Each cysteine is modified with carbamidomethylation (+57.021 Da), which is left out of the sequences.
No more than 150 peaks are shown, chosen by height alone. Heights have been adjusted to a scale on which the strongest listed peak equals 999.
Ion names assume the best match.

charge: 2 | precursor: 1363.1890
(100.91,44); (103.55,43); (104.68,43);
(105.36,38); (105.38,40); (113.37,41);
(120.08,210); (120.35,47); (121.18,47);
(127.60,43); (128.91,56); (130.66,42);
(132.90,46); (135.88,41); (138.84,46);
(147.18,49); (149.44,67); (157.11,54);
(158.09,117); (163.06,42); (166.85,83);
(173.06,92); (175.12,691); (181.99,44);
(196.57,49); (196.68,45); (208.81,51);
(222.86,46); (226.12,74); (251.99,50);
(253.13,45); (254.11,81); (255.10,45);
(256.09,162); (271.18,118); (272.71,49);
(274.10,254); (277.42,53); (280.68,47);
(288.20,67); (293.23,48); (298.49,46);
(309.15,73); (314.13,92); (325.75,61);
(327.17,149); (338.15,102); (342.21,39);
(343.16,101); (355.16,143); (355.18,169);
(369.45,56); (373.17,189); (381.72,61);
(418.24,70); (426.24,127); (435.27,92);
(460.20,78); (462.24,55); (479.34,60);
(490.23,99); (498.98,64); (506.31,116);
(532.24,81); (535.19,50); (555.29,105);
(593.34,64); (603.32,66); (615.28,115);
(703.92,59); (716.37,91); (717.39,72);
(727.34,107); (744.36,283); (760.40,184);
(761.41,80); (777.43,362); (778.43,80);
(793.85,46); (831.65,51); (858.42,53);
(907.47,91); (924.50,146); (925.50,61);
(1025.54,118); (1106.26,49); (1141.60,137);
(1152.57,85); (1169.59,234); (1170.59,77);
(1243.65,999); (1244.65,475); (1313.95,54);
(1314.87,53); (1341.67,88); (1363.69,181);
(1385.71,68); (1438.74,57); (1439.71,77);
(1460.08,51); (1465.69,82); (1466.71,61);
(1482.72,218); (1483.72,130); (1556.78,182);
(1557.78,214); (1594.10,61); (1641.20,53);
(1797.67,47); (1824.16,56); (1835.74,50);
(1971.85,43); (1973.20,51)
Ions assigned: 120.08 -> imm(F); 157.11 -> y1-H2O; 158.09 -> y1-NH3; 173.06 -> b1; 175.12 -> y1; 226.12 -> internal-PGA; 256.09 -> b2-H2O; 271.18 -> y2-NH3; 274.10 -> b2; 288.20 -> y2; 314.13 -> internal-PTD; 327.17 -> internal-PGAT; 343.16 -> internal-PSSA; 355.16 -> b3-H2O; 373.17 -> b3; 418.24 -> y3-NH3; 426.24 -> internal-PGATV; 435.27 -> y3; 460.20 -> b4; 490.23 -> internal-PSSAF; 506.31 -> y4; 532.24 -> internal-PTDFA; 593.34 -> y5; 716.37 -> a6; 727.34 -> b6-NH3; 744.36 -> b6; 760.40 -> y7-NH3; 761.41 -> y7-NH3 13C; 777.43 -> y7; 778.43 -> y7 13C; 907.47 -> y8-NH3; 924.50 -> y8; 925.50 -> y8 13C; 1025.54 -> y9; 1141.60 -> a11; 1152.57 -> b11-NH3; 1169.59 -> b11; 1170.59 -> b11 13C; 1243.65 -> y11; 1244.65 -> y11 13C; 1465.69 -> b14-NH3; 1466.71 -> b14-NH3 13C; 1482.72 -> b14; 1483.72 -> b14 13C; 1556.78 -> y14; 1557.78 -> y14 13C
Call: (carb)-ETVSQRPGATVPTDFATFPSSAFLR [99%]
Modifications: carbamylation on the N-terminus
Chemical formula: C121H185N33O39
Monoisotopic mass: 2724.3507 Da
Mass error: +4.7 ppm
Protein: Dynactin subunit 1 (DCTN1, Q14203)
Taxon: Homo sapiens
Observed mass: 2724.363 Da

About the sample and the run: The sample derives from Homo sapiens. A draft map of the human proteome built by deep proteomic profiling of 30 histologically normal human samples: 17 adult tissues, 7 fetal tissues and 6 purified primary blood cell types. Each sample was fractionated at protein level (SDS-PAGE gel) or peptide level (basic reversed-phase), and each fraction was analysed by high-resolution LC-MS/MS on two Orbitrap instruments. Conditions of this sample: clinical group: histologically normal; time: adult; material: CD4+ T cells; extract: basic reversed-phase peptide fractionation; method: basic reversed-phase fractionation, LTQ Orbitrap Velos; fraction: 01. Proteolysis was carried out with trypsin. Fragmentation mode: HCD.